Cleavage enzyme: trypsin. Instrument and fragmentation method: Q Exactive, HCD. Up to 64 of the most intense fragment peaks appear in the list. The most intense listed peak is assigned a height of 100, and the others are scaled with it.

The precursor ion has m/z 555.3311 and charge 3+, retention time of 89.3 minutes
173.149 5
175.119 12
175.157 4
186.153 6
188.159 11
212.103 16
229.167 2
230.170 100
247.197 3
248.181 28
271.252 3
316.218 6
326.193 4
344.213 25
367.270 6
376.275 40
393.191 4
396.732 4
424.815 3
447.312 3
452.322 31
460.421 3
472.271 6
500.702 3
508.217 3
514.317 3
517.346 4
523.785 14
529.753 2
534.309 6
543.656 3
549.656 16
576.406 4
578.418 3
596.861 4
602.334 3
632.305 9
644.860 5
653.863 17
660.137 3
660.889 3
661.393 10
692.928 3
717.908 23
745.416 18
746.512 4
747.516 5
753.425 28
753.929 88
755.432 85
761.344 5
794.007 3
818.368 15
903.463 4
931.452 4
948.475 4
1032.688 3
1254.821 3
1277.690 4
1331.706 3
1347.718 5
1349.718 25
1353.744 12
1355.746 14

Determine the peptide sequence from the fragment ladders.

Precursor (3+) at m/z 555.3311: neutral mass 1662.971 Da.

b ladder, read from the N-terminal end, beginning with a proton (1.007):
b1 344.213: +343.206 = N with the terminal +229.16
b2 472.271: +128.058 = Q
b3 632.305: +160.034 = C(+57.02)
b4 761.344: +129.039 = E
b5 818.368: +57.024 = G
b6 931.452: +113.084 = L/I
Subtracting water and the last b ion from MH+: 714.52 = perhaps K(+229.16) + K(+229.16)

These steps get as far as [TMT6plex]-NQC[Carbamidomethyl]EGL[714.52 Da], leaving the gaps open. Read L as L or I.

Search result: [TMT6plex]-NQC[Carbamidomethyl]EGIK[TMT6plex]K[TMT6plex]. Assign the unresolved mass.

714.52 = K[TMT6plex]K[TMT6plex] (calculated 714.516)
Whole peptide: calculated 1662.970 Da, measured 1662.971.

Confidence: near certain, 99%
Annotation: y1 376.275 | y2²⁺ 367.270 | y4²⁺ 452.322 | y5 1032.688 | y6²⁺ 596.861 | y7²⁺ 660.889 | b1 344.213 | b2 472.271 | b3 632.305 | b4 761.344 | b5 818.368 | b6 931.452 | b7²⁺ 644.860 | a1 316.218 | prec-NH3³⁺ 549.656 | intact tag 230.170